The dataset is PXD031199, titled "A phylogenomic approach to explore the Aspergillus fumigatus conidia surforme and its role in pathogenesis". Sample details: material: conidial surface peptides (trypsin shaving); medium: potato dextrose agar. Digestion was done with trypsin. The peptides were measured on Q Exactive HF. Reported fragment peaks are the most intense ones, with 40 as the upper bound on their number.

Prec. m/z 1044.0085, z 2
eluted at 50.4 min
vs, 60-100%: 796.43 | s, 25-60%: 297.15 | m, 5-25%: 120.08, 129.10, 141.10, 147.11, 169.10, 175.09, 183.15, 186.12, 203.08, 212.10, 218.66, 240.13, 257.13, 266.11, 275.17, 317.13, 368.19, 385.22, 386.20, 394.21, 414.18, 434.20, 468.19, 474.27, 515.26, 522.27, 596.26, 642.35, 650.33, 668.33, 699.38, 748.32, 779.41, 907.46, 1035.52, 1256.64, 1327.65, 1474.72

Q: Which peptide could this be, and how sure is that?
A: AMNPAQFAGFQQPGPAAQQK
Reliability: 99%

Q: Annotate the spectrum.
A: 796.43 is y8 | 297.15 is int(PAQ) | 642.35 is y6 | 120.08 is F immonium | 474.27 is y4 | 129.10 is y1-H2O | 169.10 is int(PA) | 1327.65 is y13 | 212.10 is int(NP) | 522.27 is int(PGPAAQ) | 317.13 is b3 | 1256.64 is y12 | 385.22 is y3-H2O | 907.46 is y9-NH3 | 1474.72 is y14 | 175.09 is a2 | 368.19 is int(PAAQ) | 779.41 is y8-NH3 | 515.26 is int(PAQFA) | 468.19 is b5-NH3 | 240.13 is int(PAA) | 141.10 is int(PA-CO) | 1035.52 is y10-NH3 | 203.08 is b2 | 257.13 is int(QQ) | 147.11 is y1 | 275.17 is y2 | 699.38 is y7 | 596.26 is b6-NH3 | 386.20 is y3-NH3 | 394.21 is int(PGPAA) | 414.18 is b4

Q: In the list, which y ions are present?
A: y1, y2, y4, y6, y7, y8, y12, y13 and y14.

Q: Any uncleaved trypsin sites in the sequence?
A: No missed cleavages.

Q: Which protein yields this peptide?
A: Adhesion defective protein 2 (IFM46972_08562, A0A8H3PE25, Aspergillus udagawae), residues 305 to 324; the same sequence is also encoded elsewhere (other genes: 4).

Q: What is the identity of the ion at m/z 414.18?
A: The identity of the m/z 414.18 peak is b4: the first 4 residues (AMNP), charge 1+.